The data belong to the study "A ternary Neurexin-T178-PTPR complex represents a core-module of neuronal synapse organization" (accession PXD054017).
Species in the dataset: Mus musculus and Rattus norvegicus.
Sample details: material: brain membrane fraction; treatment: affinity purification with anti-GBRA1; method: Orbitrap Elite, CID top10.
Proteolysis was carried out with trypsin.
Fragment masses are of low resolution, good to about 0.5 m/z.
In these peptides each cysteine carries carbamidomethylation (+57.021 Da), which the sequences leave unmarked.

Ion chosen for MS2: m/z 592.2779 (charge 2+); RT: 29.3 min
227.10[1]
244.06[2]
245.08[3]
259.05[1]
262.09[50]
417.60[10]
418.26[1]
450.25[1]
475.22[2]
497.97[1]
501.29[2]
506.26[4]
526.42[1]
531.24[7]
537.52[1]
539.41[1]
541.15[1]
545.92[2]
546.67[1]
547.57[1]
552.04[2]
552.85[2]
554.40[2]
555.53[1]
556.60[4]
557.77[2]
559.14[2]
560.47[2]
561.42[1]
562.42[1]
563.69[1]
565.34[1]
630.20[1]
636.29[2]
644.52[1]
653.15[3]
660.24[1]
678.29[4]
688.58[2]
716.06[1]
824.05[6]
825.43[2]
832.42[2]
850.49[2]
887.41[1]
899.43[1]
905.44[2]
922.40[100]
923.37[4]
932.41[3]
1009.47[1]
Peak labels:
262.09	y_2 +SR
531.24	y_5 +PGD
678.29	y_6 +F
417.60	y_7 2+ +R
556.60	y_9 2+ +YD
506.26	b_4
653.15	b_5 +F
922.40	b_8 +PGD
245.08	y_2-NH3
932.41	y_8-NH3
636.29	b_5-NH3
923.37	b_8 M+1
Top hit: AYDRFPGDSR - 99%
Mods: none | Molecular formula: C51H74N16O17 | Error: -0.5 ppm | Backbone bonds with an ion: 5 of 9 | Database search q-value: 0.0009